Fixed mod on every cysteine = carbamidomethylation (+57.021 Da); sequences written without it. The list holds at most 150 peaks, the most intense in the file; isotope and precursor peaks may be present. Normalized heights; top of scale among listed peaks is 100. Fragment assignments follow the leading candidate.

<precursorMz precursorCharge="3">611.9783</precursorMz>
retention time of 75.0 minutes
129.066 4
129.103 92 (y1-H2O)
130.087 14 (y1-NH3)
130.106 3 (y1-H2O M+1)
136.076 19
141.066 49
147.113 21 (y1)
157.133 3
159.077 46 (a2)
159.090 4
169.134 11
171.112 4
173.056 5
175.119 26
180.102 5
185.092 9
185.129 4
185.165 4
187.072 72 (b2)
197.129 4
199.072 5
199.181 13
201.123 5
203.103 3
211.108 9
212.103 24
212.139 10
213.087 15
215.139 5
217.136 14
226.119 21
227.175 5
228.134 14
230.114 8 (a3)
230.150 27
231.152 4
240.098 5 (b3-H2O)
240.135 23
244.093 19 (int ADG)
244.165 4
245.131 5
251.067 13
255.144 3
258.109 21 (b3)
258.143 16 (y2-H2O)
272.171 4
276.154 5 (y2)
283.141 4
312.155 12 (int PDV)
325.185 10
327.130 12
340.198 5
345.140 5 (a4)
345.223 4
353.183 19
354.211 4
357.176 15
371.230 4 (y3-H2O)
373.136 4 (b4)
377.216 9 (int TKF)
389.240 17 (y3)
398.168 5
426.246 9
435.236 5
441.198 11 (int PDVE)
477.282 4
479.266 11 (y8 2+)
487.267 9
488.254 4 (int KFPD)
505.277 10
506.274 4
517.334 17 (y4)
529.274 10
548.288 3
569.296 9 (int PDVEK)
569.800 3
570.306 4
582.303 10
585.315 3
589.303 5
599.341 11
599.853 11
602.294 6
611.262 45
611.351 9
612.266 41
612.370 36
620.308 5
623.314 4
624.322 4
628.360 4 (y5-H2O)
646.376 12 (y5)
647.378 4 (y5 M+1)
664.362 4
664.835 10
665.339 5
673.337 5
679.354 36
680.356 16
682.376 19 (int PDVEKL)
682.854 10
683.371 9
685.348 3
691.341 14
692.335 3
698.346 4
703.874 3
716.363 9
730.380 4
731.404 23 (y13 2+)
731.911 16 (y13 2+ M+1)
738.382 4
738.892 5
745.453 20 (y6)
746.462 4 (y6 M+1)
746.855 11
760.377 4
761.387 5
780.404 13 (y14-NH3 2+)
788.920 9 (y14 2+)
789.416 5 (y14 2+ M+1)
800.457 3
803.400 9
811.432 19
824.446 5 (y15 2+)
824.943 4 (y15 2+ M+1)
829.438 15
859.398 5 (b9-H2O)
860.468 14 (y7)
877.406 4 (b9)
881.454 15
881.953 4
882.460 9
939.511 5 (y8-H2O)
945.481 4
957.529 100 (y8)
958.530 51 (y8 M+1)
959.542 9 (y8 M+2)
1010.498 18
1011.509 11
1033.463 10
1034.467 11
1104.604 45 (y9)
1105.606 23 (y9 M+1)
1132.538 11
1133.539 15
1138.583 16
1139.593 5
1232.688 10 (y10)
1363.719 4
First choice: ADADGATKFPDVEKLEK (0.99)
Formula: C80H128N20O29
Calculated mass: 1832.9156 Da
Precursor error: -1.4 ppm
Bonds covered: 13 of 16
Protein: Dolichyl-phosphate beta-glucosyltransferase (ALG5, Q9Y673)
Residues: 162-178
Precursor neutral mass: 1832.913 Da

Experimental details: Sample origin: Homo sapiens. The experiment used HCD for fragmentation.